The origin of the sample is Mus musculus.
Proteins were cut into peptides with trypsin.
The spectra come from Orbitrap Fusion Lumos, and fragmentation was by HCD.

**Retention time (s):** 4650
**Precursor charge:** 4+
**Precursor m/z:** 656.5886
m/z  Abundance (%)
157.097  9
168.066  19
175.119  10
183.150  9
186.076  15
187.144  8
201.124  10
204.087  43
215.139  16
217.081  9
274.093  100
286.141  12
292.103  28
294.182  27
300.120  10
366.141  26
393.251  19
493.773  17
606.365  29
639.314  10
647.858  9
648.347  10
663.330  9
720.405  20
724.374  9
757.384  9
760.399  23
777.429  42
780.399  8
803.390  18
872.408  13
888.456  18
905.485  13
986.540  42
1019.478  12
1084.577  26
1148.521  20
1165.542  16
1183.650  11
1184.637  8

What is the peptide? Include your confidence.
VGELKDDDFEKISELGAGNGGVVFK [near certain, 99%]

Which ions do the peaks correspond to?
* 157.097 = b2
* 286.141 = b3
* 294.182 = y2
* 393.251 = y3
* 606.365 = y6
* 720.405 = y7
* 757.384 = b7
* 760.399 = y8-NH3
* 777.429 = y8
* 803.390 = b14^2
* 872.408 = b8
* 888.456 = y10-NH3
* 905.485 = y10
* 1019.478 = b9
* 1148.521 = b10

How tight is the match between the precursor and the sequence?
Calculated m/z 656.5867 implies an error of +2.9 ppm.

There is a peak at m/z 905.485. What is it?
For m/z 905.485, the assignment is y10: the last 10 residues (GAGNGGVVFK), charge 1+.